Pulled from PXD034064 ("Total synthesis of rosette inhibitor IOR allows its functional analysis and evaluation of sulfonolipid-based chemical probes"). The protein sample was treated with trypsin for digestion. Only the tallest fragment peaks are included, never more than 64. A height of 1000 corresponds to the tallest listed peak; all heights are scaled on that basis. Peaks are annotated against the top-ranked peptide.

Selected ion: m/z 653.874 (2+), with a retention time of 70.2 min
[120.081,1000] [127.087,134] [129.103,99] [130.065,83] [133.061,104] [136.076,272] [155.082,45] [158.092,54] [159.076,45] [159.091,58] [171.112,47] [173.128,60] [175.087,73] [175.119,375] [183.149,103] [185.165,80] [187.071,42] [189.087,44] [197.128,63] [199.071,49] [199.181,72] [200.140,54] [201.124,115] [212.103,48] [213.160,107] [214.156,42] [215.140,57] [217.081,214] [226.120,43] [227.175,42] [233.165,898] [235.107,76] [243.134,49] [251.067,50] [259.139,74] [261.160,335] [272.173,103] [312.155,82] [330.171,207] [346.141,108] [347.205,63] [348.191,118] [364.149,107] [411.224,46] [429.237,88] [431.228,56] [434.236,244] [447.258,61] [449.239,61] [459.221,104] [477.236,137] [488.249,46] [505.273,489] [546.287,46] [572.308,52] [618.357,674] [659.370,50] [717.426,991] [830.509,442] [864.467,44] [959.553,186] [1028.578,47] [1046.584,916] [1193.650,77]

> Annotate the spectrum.
- imm F, 120.081
- y7, 717.426
- y10, 1046.584
- a2, 233.165
- y6, 618.357
- y5, 505.273
- y8, 830.509
- y1, 175.119
- b2, 261.160
- y4, 434.236
- internal-SE, 217.081
- y9, 959.553
- b4, 477.236
- b3, 348.191
- internal-FSE-18, 346.141
- internal-IV, 213.160
- internal-FSE, 364.149
- b4-18, 459.221
- internal-SEIV, 429.237
- internal-IV-28, 185.165
- y11, 1193.650
- internal-FS, 235.107
- y2-17, 259.139
- y3, 347.205
- a4, 449.239
- internal-EI-28, 215.140
- y1-17, 158.092
- b5-18, 572.308
- internal-SE-18, 199.071
- internal-EI, 243.134
- y10-18, 1028.578
- y5-17, 488.249
- internal-AS, 159.076
- internal-SE-28, 189.087

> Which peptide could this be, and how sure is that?
1. LFSEIVLASATR | very high, 99%

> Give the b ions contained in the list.
b2, b3 and b4.

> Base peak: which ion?
The ion imm F gives the peak at m/z 120.081; it corresponds to the immonium ion of phenylalanine.

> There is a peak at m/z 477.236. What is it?
At m/z 477.236: b4, corresponding to the first 4 residues (LFSE), charge 1+.